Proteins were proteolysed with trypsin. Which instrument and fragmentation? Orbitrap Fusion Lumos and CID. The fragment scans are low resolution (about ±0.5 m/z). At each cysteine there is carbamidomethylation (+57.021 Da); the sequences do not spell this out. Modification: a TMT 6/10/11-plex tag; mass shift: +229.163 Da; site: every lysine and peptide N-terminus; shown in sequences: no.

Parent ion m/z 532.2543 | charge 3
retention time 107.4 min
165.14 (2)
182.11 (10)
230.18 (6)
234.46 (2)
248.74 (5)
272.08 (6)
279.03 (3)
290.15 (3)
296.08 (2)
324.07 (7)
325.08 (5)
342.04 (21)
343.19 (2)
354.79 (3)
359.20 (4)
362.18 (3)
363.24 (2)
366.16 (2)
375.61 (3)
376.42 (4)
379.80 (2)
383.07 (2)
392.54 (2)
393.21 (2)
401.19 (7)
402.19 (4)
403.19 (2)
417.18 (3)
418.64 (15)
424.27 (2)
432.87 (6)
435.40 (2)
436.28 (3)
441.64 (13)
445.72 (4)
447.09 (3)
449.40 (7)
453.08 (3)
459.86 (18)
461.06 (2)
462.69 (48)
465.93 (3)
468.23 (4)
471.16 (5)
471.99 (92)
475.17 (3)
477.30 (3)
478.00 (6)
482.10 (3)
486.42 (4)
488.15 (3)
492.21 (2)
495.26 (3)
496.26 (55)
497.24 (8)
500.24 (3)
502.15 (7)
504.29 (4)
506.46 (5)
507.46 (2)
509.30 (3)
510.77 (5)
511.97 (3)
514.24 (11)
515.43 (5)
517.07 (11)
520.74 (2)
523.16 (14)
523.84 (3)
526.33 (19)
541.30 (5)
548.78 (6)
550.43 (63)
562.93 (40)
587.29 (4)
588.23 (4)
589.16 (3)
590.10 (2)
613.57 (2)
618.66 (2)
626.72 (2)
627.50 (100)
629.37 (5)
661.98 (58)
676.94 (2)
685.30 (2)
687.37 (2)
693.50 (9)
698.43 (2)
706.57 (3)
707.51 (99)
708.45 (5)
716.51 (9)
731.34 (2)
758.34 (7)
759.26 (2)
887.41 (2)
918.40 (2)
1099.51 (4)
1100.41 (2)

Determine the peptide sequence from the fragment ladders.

Precursor (3+) at m/z 532.2543: neutral mass 1593.741 Da.

Here is the y series, read from the C-terminus and starting from water plus a proton (19.018):
y1 182.11: +163.09 = Y
y2 342.04: +159.93 = C(+57.02)
y3 471.16: +129.12 = E
y5 731.34: +260.18 = maybe E + M, or F + L/I, or L/I + M(+15.99), or P + Y; order not shown
y6 887.41: +156.07 = R
y8 1099.51: +212.10 = maybe D + P, or L/I + V; order not shown
Remainder from the last y ion to MH+: 495.24 = maybe E + H, after taking off the terminal +229.16; order not shown

Reading from the N-terminal end, the b series starts at a proton (1.007):
b1 359.20: +358.19 = E with the terminal +229.16
b2 496.26: +137.06 = H

These singly charged ions give only part of the sequence: EH(212.10 Da)R(260.18 Da)ECY.

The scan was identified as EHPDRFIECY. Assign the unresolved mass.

212.10 = PD (calculated 212.080)
260.18 = FI (calculated 260.152)
Whole peptide: calculated 1593.745 Da, measured 1593.741.

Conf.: almost certain
Peak identities: y1 (182.11) | y2 (342.04) | y3 (471.16) | y5 (731.34) | y6 (887.41) | y8 (1099.51) | y8 2+ (550.43) | b1 (359.20) | b2 (496.26) | b7 2+ (562.93) | b8 2+ (627.50) | b8 3+ (418.64) | b9 2+ (707.51) | b9 3+ (471.99) | a2 (468.23) | precursor-H2O 3+ (526.33) | b2 M+1 (497.24) | y8 M+1 (1100.41)